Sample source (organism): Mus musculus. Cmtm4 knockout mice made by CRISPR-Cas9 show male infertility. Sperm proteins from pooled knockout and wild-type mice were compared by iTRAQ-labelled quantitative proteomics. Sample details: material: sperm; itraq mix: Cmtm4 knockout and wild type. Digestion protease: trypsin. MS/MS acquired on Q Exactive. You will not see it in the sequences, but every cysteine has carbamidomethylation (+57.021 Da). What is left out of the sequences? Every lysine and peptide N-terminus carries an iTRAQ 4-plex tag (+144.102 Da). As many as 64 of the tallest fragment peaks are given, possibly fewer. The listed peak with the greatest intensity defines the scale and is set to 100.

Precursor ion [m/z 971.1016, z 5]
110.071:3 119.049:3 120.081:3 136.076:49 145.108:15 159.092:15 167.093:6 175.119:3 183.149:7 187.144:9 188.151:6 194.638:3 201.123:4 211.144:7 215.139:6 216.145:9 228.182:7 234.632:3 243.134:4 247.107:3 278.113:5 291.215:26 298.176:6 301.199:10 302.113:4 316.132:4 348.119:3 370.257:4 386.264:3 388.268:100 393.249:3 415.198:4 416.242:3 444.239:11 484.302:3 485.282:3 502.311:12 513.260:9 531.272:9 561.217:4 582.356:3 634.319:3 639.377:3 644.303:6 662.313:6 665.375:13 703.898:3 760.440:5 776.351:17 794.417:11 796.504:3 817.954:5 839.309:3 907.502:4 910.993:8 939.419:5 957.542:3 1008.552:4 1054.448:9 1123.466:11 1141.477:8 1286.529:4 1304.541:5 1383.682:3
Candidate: APMSMNYDSYIWDLENPNRPEIALKPLSPLVTLEYNPK (0.90)
PTMs: only the fixed ones; Calculated monoisotopic mass: 4850.5029 Da; Intensity explained: 84%; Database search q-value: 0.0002; Protein's organism: Mus musculus; Neutral mass: 4850.472 Da
Fragment matches:
* 291.215 = y1
* 388.268 = y2
* 194.638 = y2++
* 502.311 = y3
* 665.375 = y4
* 794.417 = y5
* 907.502 = y6
* 1008.552 = y7
* 216.145 = b1
* 444.239 = b3
* 531.272 = b4
* 662.313 = b5
* 776.351 = b6
* 939.419 = b7
* 1054.448 = b8
* 1141.477 = b9
* 1304.541 = b10
* 370.257 = y2-H2O
* 484.302 = y3-H2O
* 485.282 = y3-NH3
* 513.260 = b4-H2O
* 644.303 = b5-H2O
* 1123.466 = b9-H2O
* 1286.529 = b10-H2O
* 188.151 = a1
* 416.242 = a3
* 634.319 = a5
* 183.149 = internal-PL-CO
* 187.144 = internal-TL-CO
* 201.123 = internal-LS
* 211.144 = internal-PL
* 215.139 = internal-TL
* 243.134 = internal-LE
* 278.113 = internal-NY
* 298.176 = internal-PLS
* 302.113 = internal-WD
* 316.132 = internal-PMS
* 415.198 = internal-IWD
* 561.217 = internal-PMSMN
* 796.504 = internal-PEIALK
* 136.076 = immonium Y
* 159.092 = immonium W
* 145.108 = whole tag